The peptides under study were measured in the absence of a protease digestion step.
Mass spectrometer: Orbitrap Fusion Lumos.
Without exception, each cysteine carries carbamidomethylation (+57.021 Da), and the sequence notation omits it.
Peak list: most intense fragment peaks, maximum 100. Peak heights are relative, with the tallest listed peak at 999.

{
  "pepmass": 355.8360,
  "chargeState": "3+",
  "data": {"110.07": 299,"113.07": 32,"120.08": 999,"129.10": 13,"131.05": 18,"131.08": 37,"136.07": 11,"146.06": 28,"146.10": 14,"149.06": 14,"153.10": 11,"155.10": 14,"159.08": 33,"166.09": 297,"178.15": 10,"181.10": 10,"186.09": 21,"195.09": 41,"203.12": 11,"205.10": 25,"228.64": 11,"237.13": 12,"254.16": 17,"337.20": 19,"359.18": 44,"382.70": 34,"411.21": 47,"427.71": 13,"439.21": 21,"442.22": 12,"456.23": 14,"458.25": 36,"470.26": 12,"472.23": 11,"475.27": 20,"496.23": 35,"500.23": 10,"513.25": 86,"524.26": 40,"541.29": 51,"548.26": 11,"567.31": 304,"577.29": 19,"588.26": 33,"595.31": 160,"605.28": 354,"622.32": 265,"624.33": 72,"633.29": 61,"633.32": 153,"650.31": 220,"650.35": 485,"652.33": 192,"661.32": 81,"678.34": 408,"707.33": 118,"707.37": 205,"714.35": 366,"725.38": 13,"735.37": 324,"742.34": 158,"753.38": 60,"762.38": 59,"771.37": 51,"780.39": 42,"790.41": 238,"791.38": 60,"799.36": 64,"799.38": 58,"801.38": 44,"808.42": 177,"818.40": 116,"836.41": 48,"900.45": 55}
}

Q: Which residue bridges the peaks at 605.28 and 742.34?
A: Difference 137.06, in line with histidine (H) (residue mass 137.06).

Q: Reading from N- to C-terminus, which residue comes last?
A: Phenylalanine (F).

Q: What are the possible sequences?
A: M(+15.99)PRFGHGTF - 0.99

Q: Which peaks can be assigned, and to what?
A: 110.07 is imm(H), 120.08 is imm(F), 166.09 is y1, 181.10 is b2-CH4SO, 337.20 is b3-CH4SO, 458.25 is internal-PRFG, 500.23 is y5-H2O, 541.29 is b5-CH4SO, 548.26 is b4, 577.29 is a5, 588.26 is b5-NH3, 595.31 is internal-PRFGH, 605.28 is b5, 652.33 is internal-PRFGHG, 678.34 is b6-CH4SO, 714.35 is a6, 735.37 is b7-CH4SO, 742.34 is b6, 771.37 is a7, 799.36 is b7, 836.41 is b8-CH4SO, 900.45 is y8-H2O

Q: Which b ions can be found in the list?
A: b4, b5, b6 and b7.